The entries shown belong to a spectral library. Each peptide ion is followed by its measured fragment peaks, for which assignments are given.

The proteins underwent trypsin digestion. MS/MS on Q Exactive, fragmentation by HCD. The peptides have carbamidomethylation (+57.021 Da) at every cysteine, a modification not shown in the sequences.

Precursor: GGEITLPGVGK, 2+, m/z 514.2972
101.072 [13]
102.056 [36] <imm(E)>
110.072 [24]
115.051 [42] <b2+>
120.081 [87]
127.087 [14]
129.103 [100] <y1-H2O+>
130.050 [10]
130.087 [12] <y1-NH3+>
133.061 [13]
136.076 [46]
143.118 [7]
147.113 [21] <y1+>
155.082 [13]
157.134 [12]
159.077 [9]
159.090 [9]
169.098 [7]
169.134 [7]
173.129 [14]
175.090 [9]
175.120 [25]
185.129 [12]
185.165 [19]
187.072 [18]
187.107 [7] <y2-NH3+>
187.145 [8]
197.129 [17]
199.181 [10]
201.124 [14]
204.135 [21] <y2+>
207.113 [11]
211.145 [8]
213.160 [9]
215.140 [21]
216.098 [9] <a3+>
217.135 [9]
226.155 [14]
235.108 [15]
243.134 [11]
244.093 [59] <b3+>
244.165 [13]
249.161 [8]
254.149 [13] <PGV internal>
258.109 [20]
263.104 [8]
264.195 [10]
267.655 [10]
280.130 [23]
284.140 [10]
311.171 [11] <PGVG internal>
329.182 [14]
437.253 [10]
439.266 [10]
440.211 [7] <b5-H2O+>
441.271 [8]
457.278 [98] <y5+>
496.277 [28]
534.305 [44]
570.362 [20] <y6+>
636.361 [7]
656.401 [24]
671.411 [46] <y7+>
784.494 [15] <y8+>
P(correct): 99%

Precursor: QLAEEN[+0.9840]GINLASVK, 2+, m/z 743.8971
101.072 [27] <a1+>
102.056 [27] <imm(E)>
110.072 [26]
120.081 [27]
129.066 [11]
129.103 [59] <y1-H2O+>
130.050 [14]
130.087 [17] <y1-NH3+>
136.076 [28]
143.118 [15] <GI-CO internal>
147.077 [21]
147.113 [40] <y1+>
169.133 [15]
171.113 [12] <GI internal>
173.128 [17]
175.120 [17]
178.054 [34]
179.038 [12]
185.129 [11] <LA internal>
196.145 [16]
197.129 [51]
200.103 [12]
201.088 [65] <AE internal>
201.124 [12]
214.155 [94] <a2+>
224.140 [24] <b2-H2O+>
225.124 [15] <b2-NH3+>
233.129 [28]
233.165 [17]
242.151 [54] <b2+>
244.165 [18]
246.182 [17] <y2+>
259.093 [15] <EE internal>
261.124 [10]
261.161 [18]
263.139 [32]
268.166 [18]
279.134 [21]
296.161 [36] <b3-NH3+>
313.188 [27] <b3+>
330.131 [14] <AEE internal>
333.214 [30] <y3+>
404.252 [30] <y4+>
424.218 [12] <b4-H2O+>
425.205 [15] <b4-NH3+>
631.378 [30] <y6+>
668.286 [12] <b6-H2O+>
690.889 [10]
691.401 [16]
734.888 [100] <p-H2O++>
735.880 [11]
801.481 [33] <y8+>
815.377 [11]
838.409 [11]
916.512 [72] <y9+>
1027.529 [14]
1045.553 [43] <y10+>
1055.532 [19]
1129.525 [14]
1156.561 [10]
1174.597 [27] <y11+>
1175.618 [16]
1228.593 [10]
1245.634 [60] <y12+>
P(correct): 99%

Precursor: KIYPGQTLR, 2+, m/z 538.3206
101.072 [7] <imm(Q)>
101.108 [6] <a1+>
102.055 [11]
110.072 [31]
119.082 [6]
120.081 [9]
129.103 [100]
130.087 [11]
133.043 [7]
133.061 [32]
136.076 [47] <imm(Y)>
141.102 [5]
143.118 [5]
144.102 [26]
147.113 [18]
155.082 [7]
157.134 [8]
175.119 [23] <y1+>
178.053 [6]
185.129 [6]
187.144 [8]
197.129 [7]
197.165 [9]
210.026 [6]
224.176 [5] <b2-H2O+>
226.119 [6]
240.135 [6]
242.187 [7] <b2+>
247.145 [13]
250.021 [6]
255.133 [7]
258.146 [22]
276.156 [17]
299.062 [13]
301.060 [18]
306.120 [9]
324.130 [11]
336.197 [12] <y6++>
377.255 [7] <a3+>
387.241 [9] <b3-H2O+>
388.228 [6] <b3-NH3+>
391.182 [6]
405.253 [7] <b3+>
417.035 [9]
417.724 [7] <y7++>
423.172 [8]
445.225 [7]
529.254 [8]
574.331 [6] <y5+>
605.311 [5]
650.383 [9]
671.386 [60] <y6+>
682.273 [14]
733.343 [10]
748.323 [5]
752.386 [7]
782.340 [6]
804.385 [15]
817.325 [9]
834.447 [50] <y7+>
845.337 [27]
905.430 [10]
944.400 [10]
947.529 [15] <y8+>
P(correct): 99%